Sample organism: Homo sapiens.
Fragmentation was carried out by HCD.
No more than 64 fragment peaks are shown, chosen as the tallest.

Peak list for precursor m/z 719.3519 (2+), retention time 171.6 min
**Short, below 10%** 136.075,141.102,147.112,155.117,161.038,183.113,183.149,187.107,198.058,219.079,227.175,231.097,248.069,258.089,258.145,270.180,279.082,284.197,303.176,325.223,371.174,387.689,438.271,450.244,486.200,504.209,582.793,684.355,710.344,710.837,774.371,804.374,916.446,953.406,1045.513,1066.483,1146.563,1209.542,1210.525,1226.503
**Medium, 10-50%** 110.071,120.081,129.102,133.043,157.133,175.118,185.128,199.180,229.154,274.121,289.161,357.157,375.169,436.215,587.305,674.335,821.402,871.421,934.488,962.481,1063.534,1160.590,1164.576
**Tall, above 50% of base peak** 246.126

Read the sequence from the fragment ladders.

Precursor record: m/z 719.3519 | charge 2+ | neutral mass 1436.689 Da.

y ladder from the C-terminus, baseline water + proton = 19.018:
y1 175.118: +156.100 = R
y2 303.176: +128.058 = Q
y3 450.244: +147.068 = F
y4 587.305: +137.061 = H
y5 674.335: +87.030 = S
y6 821.402: +147.067 = F
y7 934.488: +113.086 = L/I
y8 1063.534: +129.046 = E
y9 1164.576: +101.042 = T
The whole peptide (MH+) lies 273.12 above the last y ion, matching tentatively C(+57.02) + L/I, or S + W, order unknown

b series | from N-terminus | start H+ (1.007):
b2 274.121: +273.114 = tentatively C(+57.02) + L/I, or S + W, order unknown
b3 375.169: +101.048 = T
b4 504.209: +129.040 = E

These steps get as far as [273.114]TELFSHFQR, leaving the gaps open. L = Leu or Ile.

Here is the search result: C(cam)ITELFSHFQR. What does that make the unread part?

C(cam)I weighs 273.115, for the gap of 273.114.
Total: 1436.687 Da calculated, 1436.689 Da from the precursor.

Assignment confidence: secure, 99%
Peak identities: a(2) at 246.126, y(9) at 1164.576, y(6) at 821.402, y(5) at 674.335, b(2) at 274.121, y(7) at 934.488, y(1) at 175.118, a(1) at 133.043, Imm-H at 110.071, b(3)-H2O at 357.157, b(3) at 375.169, Imm-F at 120.081, y(8) at 1063.534, y(4) at 587.305, y(9)++ at 582.793, y(3) at 450.244, b(4)-H2O at 486.200, b(4) at 504.209, int(TE) at 231.097, y(9)-H2O at 1146.563, prec-NH3++ at 710.837, y(8)-H2O at 1045.513, prec-H2O++ at 710.344, y(2) at 303.176, y(6)-NH3 at 804.374